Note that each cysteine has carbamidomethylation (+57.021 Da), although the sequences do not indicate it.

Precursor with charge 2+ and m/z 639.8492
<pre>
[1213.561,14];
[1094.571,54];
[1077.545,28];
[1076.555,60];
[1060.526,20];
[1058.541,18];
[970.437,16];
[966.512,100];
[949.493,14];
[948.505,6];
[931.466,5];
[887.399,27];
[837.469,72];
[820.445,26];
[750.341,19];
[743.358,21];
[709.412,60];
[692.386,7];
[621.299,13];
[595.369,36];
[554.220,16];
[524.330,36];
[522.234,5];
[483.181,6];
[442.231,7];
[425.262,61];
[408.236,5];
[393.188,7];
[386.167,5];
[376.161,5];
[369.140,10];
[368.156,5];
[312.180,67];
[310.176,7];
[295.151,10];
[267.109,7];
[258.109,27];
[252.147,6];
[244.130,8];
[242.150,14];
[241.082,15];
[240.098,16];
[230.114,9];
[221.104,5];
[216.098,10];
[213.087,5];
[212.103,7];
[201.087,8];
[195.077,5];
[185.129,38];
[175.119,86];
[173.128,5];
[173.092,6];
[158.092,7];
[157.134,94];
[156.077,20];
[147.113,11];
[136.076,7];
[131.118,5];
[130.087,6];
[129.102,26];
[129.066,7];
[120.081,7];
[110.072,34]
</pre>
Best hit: ALQEQNAVLHR (0.99)
Mods: none
Formula: C54H91N19O17
Mass error: -0.1 ppm
Matched intensity: 71%
Cleavages seen: 9 of 10
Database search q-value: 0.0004
Peak annotations:
- immonium H, 110.072
- a2, 157.134
- y1-NH3, 158.092
- y1, 175.119
- b2, 185.129
- internal-QE-CO, 230.114
- internal-QE-H2O, 240.098
- internal-LQ, 242.150
- internal-QE, 258.109
- y2-NH3, 295.151
- y2, 312.180
- internal-QEQ-H2O, 368.156
- internal-QEQ, 386.167
- y3-NH3, 408.236
- y3, 425.262
- b4, 442.231
- y4, 524.330
- y5, 595.369
- y6-NH3, 692.386
- y6, 709.412
- y7-NH3, 820.445
- y7, 837.469
- y8-H2O, 948.505
- y8, 966.512
- y9-H2O, 1076.555
- y9-NH3, 1077.545
- y9, 1094.571

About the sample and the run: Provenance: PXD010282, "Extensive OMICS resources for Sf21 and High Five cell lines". Organisms in this study: Spodoptera frugiperda and Trichoplusia ni. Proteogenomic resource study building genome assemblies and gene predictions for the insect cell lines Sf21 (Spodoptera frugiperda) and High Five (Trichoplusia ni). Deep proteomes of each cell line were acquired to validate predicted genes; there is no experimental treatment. Conditions of this sample: strain: Sf21; material: cells; extract: tryptic peptides, high pH reversed-phase prefractionated; method: MaxQuant Andromeda peak list, HCD FTMS. Protease: trypsin. Fragment peaks have been charge-reduced to 1+ wherever their charge could be determined.